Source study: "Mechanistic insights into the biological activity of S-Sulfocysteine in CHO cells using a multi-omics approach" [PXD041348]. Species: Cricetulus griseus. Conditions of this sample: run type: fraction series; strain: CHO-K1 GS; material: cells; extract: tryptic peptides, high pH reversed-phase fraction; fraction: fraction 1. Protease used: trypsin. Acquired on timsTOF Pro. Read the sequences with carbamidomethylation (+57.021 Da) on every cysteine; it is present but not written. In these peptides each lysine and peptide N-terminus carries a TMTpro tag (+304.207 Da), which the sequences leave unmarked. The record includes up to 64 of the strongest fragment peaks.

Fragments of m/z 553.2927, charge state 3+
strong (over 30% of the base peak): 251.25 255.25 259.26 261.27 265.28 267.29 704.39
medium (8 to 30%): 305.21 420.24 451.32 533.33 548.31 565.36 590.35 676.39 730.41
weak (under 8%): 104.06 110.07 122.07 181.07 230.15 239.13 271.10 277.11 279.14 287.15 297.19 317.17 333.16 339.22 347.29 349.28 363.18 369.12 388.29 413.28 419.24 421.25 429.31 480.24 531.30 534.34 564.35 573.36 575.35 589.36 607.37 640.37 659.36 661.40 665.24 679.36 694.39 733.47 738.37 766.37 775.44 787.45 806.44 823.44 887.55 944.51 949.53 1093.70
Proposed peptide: DLGNMEENK
Estimated probability: 0.90
Close rivals: n/a
Mods: only the fixed ones
Formula: C57[13C]14H118N14[15N]4O24S
Assignments: whole tag at 305.21, b1 at 420.24, y1 at 451.32, b2 at 533.33, y2 at 565.36, b3 at 590.35, y3-H2O at 676.39, b4 at 704.39, y4 at 823.44